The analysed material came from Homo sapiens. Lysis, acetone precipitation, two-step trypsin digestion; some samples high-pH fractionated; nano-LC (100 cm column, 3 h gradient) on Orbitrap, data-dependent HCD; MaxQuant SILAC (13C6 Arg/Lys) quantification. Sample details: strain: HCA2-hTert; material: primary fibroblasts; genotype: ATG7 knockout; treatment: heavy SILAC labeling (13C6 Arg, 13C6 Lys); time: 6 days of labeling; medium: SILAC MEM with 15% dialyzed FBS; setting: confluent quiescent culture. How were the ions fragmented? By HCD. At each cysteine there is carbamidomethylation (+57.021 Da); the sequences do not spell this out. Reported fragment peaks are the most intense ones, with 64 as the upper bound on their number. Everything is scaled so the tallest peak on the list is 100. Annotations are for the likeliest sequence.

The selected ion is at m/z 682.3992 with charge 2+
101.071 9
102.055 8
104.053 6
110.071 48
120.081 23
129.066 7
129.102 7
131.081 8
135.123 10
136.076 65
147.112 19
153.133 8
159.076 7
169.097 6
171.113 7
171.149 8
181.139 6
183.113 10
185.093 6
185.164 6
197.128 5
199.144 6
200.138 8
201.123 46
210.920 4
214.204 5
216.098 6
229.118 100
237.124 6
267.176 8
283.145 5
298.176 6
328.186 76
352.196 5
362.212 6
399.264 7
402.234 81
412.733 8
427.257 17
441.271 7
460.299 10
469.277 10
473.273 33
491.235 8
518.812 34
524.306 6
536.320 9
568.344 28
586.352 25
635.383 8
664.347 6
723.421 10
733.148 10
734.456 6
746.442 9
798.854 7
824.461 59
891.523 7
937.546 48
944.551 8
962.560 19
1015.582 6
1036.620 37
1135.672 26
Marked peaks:
147.112,y1
402.234,y4
473.273,y5
586.352,y6
723.421,y7
362.212,y7^2
824.461,y8
412.733,y8^2
937.546,y9
469.277,y9^2
1036.620,y10
518.812,y10^2
1135.672,y11
568.344,y11^2
229.118,b2
328.186,b3
427.257,b4
891.523,b8
962.560,b9
129.102,y1-H2O
944.551,b9-H2O
201.123,a2
131.081,internal GT-CO
159.076,internal GT
169.097,internal AP
171.149,internal VV-CO
199.144,internal VV
352.196,internal ITH
441.271,internal EVVI
102.055,E immonium
110.071,H immonium
Peptide call: VEVVITHLAPGTK
P(correct): 99%
Not ruled out: none
Modified residues: none; Monoisotopic mass: 1362.7871 Da; Error: -2.4 ppm; Matched intensity: 72%; Bonds covered: 9 of 12; Source protein: Calcium-regulated heat-stable protein 1 (CARHSP1, Q9Y2V2); Protein's organism: Homo sapiens; Precursor neutral mass: 1362.784 Da; Order not fixed by the main ion series: V1-E2, P10-T12